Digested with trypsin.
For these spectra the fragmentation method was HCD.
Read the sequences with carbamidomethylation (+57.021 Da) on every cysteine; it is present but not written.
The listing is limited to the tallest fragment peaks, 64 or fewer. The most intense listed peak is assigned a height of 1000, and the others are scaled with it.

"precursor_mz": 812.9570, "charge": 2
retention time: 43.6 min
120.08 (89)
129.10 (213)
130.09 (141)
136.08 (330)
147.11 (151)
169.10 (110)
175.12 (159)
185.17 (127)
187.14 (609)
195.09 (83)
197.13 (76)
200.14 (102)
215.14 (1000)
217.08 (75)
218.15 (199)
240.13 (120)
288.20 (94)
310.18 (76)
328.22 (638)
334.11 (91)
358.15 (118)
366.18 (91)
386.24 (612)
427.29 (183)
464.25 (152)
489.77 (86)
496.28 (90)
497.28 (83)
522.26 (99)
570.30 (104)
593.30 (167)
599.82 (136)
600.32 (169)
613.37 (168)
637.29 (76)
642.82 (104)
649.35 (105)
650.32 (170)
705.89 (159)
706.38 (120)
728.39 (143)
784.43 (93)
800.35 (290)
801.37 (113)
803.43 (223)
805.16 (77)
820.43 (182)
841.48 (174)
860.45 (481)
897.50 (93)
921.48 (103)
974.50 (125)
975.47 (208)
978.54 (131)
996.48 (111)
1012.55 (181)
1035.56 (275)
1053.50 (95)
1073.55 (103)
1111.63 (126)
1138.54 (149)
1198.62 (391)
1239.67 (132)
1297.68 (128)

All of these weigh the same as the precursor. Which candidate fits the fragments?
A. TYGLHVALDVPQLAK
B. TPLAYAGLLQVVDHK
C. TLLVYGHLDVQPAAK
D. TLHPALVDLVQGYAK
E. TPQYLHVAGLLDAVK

The answer is C.

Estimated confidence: 0.99
Fragment matches:
129.10  y1-H2O
130.09  y1-NH3
136.08  imm Y
147.11  y1
169.10  int. PA
187.14  a2
195.09  int. GH
197.13  b2-H2O
200.14  y2-H2O
215.14  b2
218.15  y2
240.13  int. PAA
328.22  b3
358.15  int. YGH
366.18  int. HLD
386.24  y4
427.29  b4
489.77  y9^2+
497.28  y5-NH3
599.82  y11^2+
600.32  y11^2+ M+1
613.37  y6
649.35  y12^2+
705.89  y13^2+
728.39  y7
784.43  b7
841.48  y8
978.54  y9
1012.55  b9
1035.56  y10
1111.63  b10
1198.62  y11
1239.67  b11
1297.68  y12